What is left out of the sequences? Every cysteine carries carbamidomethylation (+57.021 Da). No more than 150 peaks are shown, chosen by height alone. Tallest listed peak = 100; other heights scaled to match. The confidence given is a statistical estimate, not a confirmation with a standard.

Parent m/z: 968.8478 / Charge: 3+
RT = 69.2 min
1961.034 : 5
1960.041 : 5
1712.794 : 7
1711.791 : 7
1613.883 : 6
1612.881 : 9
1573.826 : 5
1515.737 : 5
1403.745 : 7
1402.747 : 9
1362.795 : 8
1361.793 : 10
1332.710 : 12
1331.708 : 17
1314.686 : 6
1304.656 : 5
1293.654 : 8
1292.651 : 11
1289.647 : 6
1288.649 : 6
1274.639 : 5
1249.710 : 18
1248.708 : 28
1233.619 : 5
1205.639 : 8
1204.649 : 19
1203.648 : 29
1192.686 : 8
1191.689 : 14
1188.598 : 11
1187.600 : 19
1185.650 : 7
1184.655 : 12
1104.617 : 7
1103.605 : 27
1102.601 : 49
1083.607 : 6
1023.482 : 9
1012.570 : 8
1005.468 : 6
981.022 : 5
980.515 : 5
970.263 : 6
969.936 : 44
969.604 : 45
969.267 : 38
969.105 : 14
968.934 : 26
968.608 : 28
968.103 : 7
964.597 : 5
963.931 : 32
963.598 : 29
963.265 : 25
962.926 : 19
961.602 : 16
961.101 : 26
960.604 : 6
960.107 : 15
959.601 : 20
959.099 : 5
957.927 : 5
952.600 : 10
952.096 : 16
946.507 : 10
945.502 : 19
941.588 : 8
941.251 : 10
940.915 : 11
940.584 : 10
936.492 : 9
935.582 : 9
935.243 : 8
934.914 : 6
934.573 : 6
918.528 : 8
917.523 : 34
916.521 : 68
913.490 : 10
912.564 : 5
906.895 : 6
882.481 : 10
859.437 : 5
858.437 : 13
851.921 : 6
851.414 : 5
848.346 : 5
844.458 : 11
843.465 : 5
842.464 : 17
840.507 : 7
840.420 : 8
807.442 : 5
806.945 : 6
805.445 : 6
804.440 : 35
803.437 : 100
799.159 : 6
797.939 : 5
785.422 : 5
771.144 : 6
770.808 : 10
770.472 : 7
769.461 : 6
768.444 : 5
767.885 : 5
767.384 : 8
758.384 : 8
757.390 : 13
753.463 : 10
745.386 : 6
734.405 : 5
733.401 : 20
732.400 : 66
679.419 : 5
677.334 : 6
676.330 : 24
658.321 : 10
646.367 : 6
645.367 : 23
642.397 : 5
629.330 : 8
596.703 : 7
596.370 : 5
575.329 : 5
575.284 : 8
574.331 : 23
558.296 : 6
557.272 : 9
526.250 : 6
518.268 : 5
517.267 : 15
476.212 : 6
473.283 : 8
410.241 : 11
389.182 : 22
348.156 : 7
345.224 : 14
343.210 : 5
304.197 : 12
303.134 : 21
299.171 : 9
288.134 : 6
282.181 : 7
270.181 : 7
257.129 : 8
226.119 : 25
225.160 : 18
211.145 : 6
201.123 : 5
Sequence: GIVPQYSVTPYSPLAQTWLASATQGLR
ID confidence: 0.99
PTMs: none | Elemental formula: C133H206N34O39 | Calculated mass: 2903.5181 Da | Share of listed intensity explained: 48% | Backbone bonds with an ion: 16 of 26 | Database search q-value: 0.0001 | Neutral mass: 2903.522 Da
Assignments:
| m/z | ion |
|---|---|
| 201.123 | internal VT |
| 211.145 | internal PL |
| 226.119 | internal PQ |
| 270.181 | b3 |
| 282.181 | internal PLA |
| 288.134 | internal TW |
| 299.171 | internal QGL |
| 345.224 | y3 |
| 348.156 | internal PYS |
| 389.182 | internal PQY |
| 410.241 | internal PLAQ |
| 473.283 | y4 |
| 476.212 | internal PQYS |
| 558.296 | internal PYSPL |
| 574.331 | y5 |
| 575.284 | internal PQYSV |
| 575.329 | y5 13C |
| 629.330 | internal PYSPLA |
| 645.367 | y6 |
| 646.367 | y6 13C |
| 676.330 | internal PQYSVT |
| 677.334 | internal PQYSVT 13C |
| 732.400 | y7 |
| 733.401 | y7 13C |
| 734.405 | y7 13C2 |
| 745.386 | b7 |
| 785.422 | y8-H2O |
| 797.939 | y15-H2O^2 |
| 803.437 | y8 |
| 804.440 | y8 13C |
| 805.445 | y8 13C2 |
| 806.945 | y15^2 |
| 807.442 | y15^2 13C |
| 844.458 | b8 |
| 916.521 | y9 |
| 917.523 | y9 13C |
| 918.528 | y9 13C2 |
| 945.502 | b9 |
| 946.507 | b9 13C |
| 980.515 | y18^2 |
| 981.022 | y18^2 13C |
| 1102.601 | y10 |
| 1103.605 | y10 13C |
| 1104.617 | y10 13C2 |
| 1187.600 | b11-H2O |
| 1188.598 | b11-H2O 13C |
| 1203.648 | y11 |
| 1204.649 | y11 13C |
| 1274.639 | b12-H2O |
| 1292.651 | b12 |
| 1293.654 | b12 13C |
| 1314.686 | y12-NH3 |
| 1331.708 | y12 |
| 1332.710 | y12 13C |
| 1402.747 | y13 |
| 1403.745 | y13 13C |
| 1573.826 | b15 |
| 1612.881 | y15 |
| 1613.883 | y15 13C |
| 1960.041 | y18 |
| 1961.034 | y18 13C |

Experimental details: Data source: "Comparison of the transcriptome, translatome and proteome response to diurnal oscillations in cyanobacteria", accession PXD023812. The analysed material came from Synechocystis sp. PCC 6803 substr. GT-I. Enzymatic digestion was performed using trypsin. The measurements used Q Exactive HF as the mass spectrometer and HCD for fragmentation.